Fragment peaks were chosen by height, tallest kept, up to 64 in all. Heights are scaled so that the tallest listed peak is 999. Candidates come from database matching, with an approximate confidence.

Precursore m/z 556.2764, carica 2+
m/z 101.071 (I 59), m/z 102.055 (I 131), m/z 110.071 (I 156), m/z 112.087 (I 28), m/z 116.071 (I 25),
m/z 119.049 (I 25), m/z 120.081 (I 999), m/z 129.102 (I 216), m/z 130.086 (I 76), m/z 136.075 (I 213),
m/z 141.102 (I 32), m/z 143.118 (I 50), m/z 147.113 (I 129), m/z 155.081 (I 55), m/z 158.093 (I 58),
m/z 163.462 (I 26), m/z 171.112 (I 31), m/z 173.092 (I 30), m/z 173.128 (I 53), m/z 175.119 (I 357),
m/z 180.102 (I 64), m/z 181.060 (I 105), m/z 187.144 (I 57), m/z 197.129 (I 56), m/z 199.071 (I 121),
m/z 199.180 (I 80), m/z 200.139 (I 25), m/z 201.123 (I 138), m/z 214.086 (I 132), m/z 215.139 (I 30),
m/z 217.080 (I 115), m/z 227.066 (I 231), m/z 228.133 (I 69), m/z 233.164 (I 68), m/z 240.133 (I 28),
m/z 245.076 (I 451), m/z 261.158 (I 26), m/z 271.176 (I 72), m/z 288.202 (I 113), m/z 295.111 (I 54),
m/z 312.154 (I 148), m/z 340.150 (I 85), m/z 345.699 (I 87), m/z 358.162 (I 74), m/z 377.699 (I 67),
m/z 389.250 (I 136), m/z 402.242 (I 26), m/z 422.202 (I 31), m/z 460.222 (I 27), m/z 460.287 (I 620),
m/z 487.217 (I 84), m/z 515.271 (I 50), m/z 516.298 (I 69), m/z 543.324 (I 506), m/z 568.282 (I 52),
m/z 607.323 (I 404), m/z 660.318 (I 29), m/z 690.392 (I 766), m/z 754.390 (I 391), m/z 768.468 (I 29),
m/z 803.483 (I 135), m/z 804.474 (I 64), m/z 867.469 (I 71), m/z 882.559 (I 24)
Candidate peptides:
* EDIFM(ox)ATLR (confidence 0.99)
Elemental formula: C48H78N12O16S
Monoisotopic mass: 1110.5379 Da
Mass error: +0.3 ppm
Matched intensity: 71%
Backbone bonds with an ion: 7 of 8
Measured neutral mass: 1110.538 Da
Order taken from the database: E1-D2
Peak assignments: imm(F) = 120.08; y6-CH4SO = 690.39; y4 = 460.29; y5-CH4SO = 543.32; b2 = 245.08; y5 = 607.32; y6 = 754.39; y1 = 175.12; b2-H2O = 227.07; y3 = 389.25; a1 = 102.06; a2 = 217.08; y2 = 288.20; y6-CH4SO²⁺ = 345.70; b3-H2O = 340.15; b4-H2O = 487.22; b3 = 358.16; y2-NH3 = 271.18; y7 = 867.47; int(IF-CO) = 233.16; y6²⁺ = 377.70; y1-NH3 = 158.09; int(TL-CO) = 187.14; int(TL-H2O) = 197.13; int(AT-H2O) = 155.08; int(FM(ox)) = 295.11; int(TL) = 215.14; int(AT) = 173.09; imm(R-NH3) = 112.09; int(IF) = 261.16

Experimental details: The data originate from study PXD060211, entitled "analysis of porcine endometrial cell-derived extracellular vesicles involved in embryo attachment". Taxon: Sus scrofa domesticus. Proteins were digested with trypsin. Data were collected on Q Exactive.